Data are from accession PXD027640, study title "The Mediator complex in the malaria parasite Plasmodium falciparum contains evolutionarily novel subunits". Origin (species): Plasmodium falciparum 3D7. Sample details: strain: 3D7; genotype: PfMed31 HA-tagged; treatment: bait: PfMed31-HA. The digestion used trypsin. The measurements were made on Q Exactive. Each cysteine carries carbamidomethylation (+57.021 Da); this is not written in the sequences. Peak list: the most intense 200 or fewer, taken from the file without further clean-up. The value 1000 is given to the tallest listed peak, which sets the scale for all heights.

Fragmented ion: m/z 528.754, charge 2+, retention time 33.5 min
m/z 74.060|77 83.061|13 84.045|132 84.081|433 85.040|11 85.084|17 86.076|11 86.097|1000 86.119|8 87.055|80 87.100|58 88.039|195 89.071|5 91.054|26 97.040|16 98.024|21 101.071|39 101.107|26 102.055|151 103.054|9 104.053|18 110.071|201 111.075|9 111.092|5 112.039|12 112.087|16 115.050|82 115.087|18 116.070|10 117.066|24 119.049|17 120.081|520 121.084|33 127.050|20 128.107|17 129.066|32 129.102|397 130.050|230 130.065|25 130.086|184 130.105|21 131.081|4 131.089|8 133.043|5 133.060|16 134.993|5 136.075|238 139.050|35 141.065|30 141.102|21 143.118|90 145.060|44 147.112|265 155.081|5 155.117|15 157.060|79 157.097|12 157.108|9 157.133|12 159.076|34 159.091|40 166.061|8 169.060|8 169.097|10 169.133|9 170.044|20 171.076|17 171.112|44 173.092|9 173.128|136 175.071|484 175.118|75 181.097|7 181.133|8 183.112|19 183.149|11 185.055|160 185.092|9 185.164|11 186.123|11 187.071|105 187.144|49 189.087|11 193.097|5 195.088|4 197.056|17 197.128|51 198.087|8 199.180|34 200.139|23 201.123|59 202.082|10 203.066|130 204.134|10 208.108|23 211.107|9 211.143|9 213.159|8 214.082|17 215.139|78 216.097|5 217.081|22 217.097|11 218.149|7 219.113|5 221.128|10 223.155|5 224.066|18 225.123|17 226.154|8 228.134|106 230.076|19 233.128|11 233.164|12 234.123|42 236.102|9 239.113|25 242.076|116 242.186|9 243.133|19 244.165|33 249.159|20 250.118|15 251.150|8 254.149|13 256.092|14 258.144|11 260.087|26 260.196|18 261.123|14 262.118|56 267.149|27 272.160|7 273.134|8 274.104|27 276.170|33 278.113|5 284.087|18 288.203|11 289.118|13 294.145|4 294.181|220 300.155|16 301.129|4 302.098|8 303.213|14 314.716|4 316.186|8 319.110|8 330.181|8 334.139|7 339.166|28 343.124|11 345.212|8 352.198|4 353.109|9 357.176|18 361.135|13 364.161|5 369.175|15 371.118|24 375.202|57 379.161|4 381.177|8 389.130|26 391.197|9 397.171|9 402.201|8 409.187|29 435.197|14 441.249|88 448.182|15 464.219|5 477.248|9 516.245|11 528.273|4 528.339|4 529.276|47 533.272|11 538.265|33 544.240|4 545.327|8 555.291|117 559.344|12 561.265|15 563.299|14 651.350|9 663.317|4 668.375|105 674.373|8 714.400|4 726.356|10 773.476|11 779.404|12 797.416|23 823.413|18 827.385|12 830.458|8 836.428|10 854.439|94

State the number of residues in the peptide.
Length: 9 residues.

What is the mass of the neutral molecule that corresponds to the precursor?
Neutral mass = 2 × (m/z − 1.00728) = 1055.493 Da.

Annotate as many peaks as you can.
147.112 is y1 +K | 294.181 is y2 +F | 441.249 is y3 +F | 555.291 is y4 +N | 668.375 is y5 +I | 797.416 is y6 +E | 854.439 is y7 +G | 203.066 is b2 +DS | 260.087 is b3 +G | 389.130 is b4 +E | 129.102 is y1-18 | 130.086 is y1-17 | 276.170 is y2-18 | 538.265 is y4-17 | 651.350 is y5-17 | 779.404 is y6-18 | 836.428 is y7-18 | 185.055 is b2-18 | 242.076 is b3-18 | 371.118 is b4-18 | 88.039 is a1 | 175.071 is a2 | 361.135 is a4 | 117.066 is int(SG-28) | 127.050 is int(SG-18) | 145.060 is int(SG) | 159.076 is int(GE-28) | 169.060 is int(GE-18) | 187.071 is int(GE) | 200.139 is int(IN-28) | 215.139 is int(EI-28) | 225.123 is int(EI-18) | 228.134 is int(IN) | 234.123 is int(NF-28) | 243.133 is int(EI) | 256.092 is int(SGE-18) | 262.118 is int(NF) | 274.104 is int(SGE) | 300.155 is int(GEI) | 339.166 is int(EIN-18) | 357.176 is int(EIN) | 375.202 is int(INF) | 409.187 is int(NFF) | 84.045 is imm. E-18 | 84.081 is imm. K-17 | 86.097 is imm. L/I | 87.055 is imm. N | 101.107 is imm. K | 102.055 is imm. E | 120.081 is imm. F | 85.084 is imm. K-17 isotope | 87.100 is imm. L/I isotope | 121.084 is imm. F isotope | 131.089 is y1-17 isotope

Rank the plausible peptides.
DSGEINFFK
Certainty: very strong, 99%

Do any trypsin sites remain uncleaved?
None present.

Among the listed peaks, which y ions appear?
y1, y2, y3, y4, y5, y6 and y7.

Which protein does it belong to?
ABC transporter I family member 1, putative (PF3D7_0319700, O97278), residues 976 to 984.

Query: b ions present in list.
b2, b3 and b4.